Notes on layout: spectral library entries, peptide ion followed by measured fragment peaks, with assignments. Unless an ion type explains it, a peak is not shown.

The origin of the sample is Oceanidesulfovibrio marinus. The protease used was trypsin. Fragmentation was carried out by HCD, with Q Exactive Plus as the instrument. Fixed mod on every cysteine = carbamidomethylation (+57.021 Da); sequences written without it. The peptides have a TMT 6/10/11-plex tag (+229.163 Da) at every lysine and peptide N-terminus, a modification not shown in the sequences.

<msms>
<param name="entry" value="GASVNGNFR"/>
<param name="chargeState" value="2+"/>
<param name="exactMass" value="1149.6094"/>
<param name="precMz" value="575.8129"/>
<masses>112.09 120.08 158.09 175.12 230.17 287.19 305.16 330.23 358.23 419.20 445.26 516.33 544.33 566.80 567.30 658.37 715.39 793.39 829.43 864.43 976.49</masses>
<heights>0.141 0.404 0.295 0.948 1.000 0.159 0.293 0.955 0.246 0.088 0.264 0.099 0.345 0.246 0.408 0.178 0.142 0.136 0.370 0.095 0.105</heights>
<ion>"immonium R-NH3" "immonium F" "y1-NH3" "y1" "whole tag" "b1" "y2-NH3" "a2" "b2" "y3-NH3" "b3" "a4" "b4" "parent-H2O 2+" "parent-NH3 2+" "b5" "b6" "y7" "b7" "y8" "b8"</ion>
</msms>
Match probability: 99%

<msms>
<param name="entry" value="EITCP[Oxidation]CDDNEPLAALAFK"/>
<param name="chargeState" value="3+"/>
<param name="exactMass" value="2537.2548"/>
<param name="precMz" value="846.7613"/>
<masses>120.08 183.15 185.13 211.14 230.17 244.09 256.16 282.18 353.22 359.21 376.27 466.30 472.30 523.34 530.34 537.34 573.34 594.38 690.44 707.46 733.37 778.50 849.54 962.62 1006.45 1059.67 1121.48 1236.50 1462.57 1479.59</masses>
<heights>0.156 0.370 0.042 0.389 0.167 0.068 0.053 0.461 0.274 0.072 0.579 0.071 0.169 1.000 0.088 0.048 0.259 0.926 0.050 0.458 0.235 0.403 0.230 0.050 0.064 0.344 0.053 0.057 0.042 0.221</heights>
<ion>"immonium F" "int(PL-CO)" "int(LA)" "int(PL)" "whole tag" "int(NE)" "int(LAA)" "int(PLA)" "int(PLAA)" "b1" "y1" "int(PLAAL)" "b2" "y2" "y8 2+" "int(PLAALA)" "b3" "y3" "y4-NH3" "y4" "b4" "y5" "y6" "y7" "b6" "y8" "b7" "b8" "b10-NH3" "b10"</ion>
</msms>
Match probability: 90%